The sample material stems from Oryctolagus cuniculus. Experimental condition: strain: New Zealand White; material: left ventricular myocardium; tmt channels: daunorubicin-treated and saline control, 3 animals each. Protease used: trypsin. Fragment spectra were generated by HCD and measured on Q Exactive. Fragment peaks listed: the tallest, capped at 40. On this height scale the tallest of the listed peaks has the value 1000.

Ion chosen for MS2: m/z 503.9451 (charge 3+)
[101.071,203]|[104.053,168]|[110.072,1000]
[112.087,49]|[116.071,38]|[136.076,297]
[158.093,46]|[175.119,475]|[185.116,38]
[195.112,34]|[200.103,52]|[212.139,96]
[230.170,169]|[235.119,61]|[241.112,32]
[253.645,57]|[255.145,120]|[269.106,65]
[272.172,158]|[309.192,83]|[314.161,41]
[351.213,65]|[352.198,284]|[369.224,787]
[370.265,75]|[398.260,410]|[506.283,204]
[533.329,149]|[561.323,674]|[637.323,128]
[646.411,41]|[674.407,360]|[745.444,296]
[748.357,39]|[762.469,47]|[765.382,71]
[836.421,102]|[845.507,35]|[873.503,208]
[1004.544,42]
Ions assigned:
| m/z | ion |
|---|---|
| 175.119 | y_1 |
| 272.172 | y_2 |
| 369.224 | y_3 |
| 185.116 | y_3(2+) |
| 506.283 | y_4 |
| 253.645 | y_4(2+) |
| 637.323 | y_5 |
| 765.382 | y_6 |
| 836.421 | y_7 |
| 398.260 | b_2 |
| 561.323 | b_3 |
| 674.407 | b_4 |
| 745.444 | b_5 |
| 873.503 | b_6 |
| 1004.544 | b_7 |
| 158.093 | y_1-NH3 |
| 255.145 | y_2-NH3 |
| 351.213 | y_3-H2O |
| 352.198 | y_3-NH3 |
| 748.357 | y_6-NH3 |
| 370.265 | a_2 |
| 533.329 | a_3 |
| 646.411 | a_4 |
| 845.507 | a_6 |
| 195.112 | int(PP) |
| 200.103 | int(AQ) |
| 235.119 | int(HP) |
| 241.112 | int(MH-CO) |
| 269.106 | int(MH) |
| 101.071 | immonium Q |
| 104.053 | immonium M |
| 110.072 | immonium H |
| 112.087 | immonium R-NH3 |
| 136.076 | immonium Y |
| 230.170 | whole tag |
Best hit: [TMT6plex]-PAYLAQMHPPR [99%]
PTMs: a TMT 6/10/11-plex tag on the N-terminus
Precursor error: +0.6 ppm
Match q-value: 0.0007
Protein's organism: Oryctolagus cuniculus
Order not shown by the fragments: P1-A2